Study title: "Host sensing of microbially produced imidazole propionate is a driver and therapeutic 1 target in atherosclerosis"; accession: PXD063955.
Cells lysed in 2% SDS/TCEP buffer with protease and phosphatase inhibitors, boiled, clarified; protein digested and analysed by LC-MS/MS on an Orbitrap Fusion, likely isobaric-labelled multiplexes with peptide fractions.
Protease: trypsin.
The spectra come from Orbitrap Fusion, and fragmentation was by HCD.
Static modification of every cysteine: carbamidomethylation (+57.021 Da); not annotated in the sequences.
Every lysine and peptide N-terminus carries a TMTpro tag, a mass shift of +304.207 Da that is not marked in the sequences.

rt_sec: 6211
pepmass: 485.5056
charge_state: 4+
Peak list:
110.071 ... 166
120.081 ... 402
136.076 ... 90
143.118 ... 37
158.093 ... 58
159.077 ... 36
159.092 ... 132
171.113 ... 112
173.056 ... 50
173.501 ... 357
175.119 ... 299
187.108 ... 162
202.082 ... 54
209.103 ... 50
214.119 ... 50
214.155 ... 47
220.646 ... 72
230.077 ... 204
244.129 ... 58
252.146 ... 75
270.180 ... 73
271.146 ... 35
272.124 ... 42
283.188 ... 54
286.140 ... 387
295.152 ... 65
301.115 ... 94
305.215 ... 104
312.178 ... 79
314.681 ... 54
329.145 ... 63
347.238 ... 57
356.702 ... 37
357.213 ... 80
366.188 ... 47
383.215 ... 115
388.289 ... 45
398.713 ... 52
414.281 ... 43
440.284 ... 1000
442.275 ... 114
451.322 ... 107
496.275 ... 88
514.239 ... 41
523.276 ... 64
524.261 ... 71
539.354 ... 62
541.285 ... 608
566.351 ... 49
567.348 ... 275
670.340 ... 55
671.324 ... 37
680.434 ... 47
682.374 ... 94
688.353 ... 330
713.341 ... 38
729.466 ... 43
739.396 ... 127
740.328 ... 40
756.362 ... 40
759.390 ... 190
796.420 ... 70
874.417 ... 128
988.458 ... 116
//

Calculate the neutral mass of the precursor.
Computed: 1937.993 Da. Method: (m/z − 1.00728) × 4.

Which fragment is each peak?
* 175.12 = y1 +R
* 312.18 = y2 +H
* 383.22 = y3 +A
* 541.29 = y5 +GT
* 271.15 = y5++
* 688.35 = y6 +F
* 759.39 = y7 +A
* 874.42 = y8 +D
* 988.46 = y9 +N
* 158.09 = y1-NH3
* 295.15 = y2-NH3
* 366.19 = y3-NH3
* 523.28 = y5-H2O
* 524.26 = y5-NH3
* 670.34 = y6-H2O
* 671.32 = y6-NH3
* 272.12 = int(GDV)
* 301.12 = int(NDA)
* 329.15 = int(VND)
* 110.07 = immonium H
* 120.08 = immonium F
* 136.08 = immonium Y
* 305.22 = intact tag

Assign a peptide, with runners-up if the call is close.
LGDVYVNDAFGTAHR (confidence 99%)